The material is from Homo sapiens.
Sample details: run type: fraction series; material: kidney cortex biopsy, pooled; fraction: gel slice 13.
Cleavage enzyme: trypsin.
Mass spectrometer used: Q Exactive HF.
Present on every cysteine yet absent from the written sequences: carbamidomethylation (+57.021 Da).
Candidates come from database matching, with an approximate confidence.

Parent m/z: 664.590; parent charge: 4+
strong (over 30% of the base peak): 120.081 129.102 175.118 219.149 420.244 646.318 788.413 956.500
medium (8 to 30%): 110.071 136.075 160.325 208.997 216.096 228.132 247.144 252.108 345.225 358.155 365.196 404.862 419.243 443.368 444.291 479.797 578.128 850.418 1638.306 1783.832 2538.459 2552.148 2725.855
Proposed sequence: FVESKSDKWIDIHNPATNEVIGR
Match confidence: fairly confident, 90%
Other contenders: none found
Molecular formula: C118H183N33O37
Monoisotopic mass: 2654.3453 Da
Cleavages seen: 6 of 22
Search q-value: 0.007
Protein match: Methylmalonate-semialdehyde/malonate-semialdehyde dehydrogenase [acylating], mitochondrial (ALDH6A1, Q02252)
Residues: 48-70
Species: Homo sapiens
Observed mass: 2654.331 Da
Interpreted peaks: imm(H) (110.071), imm(F) (120.081), y1 (175.118), TN internal (216.096), a2 (219.149), b2 (247.144), HN internal (252.108), y3 (345.225), y4 (444.291), y7 (788.413), b14++ (850.418), y9 (956.500)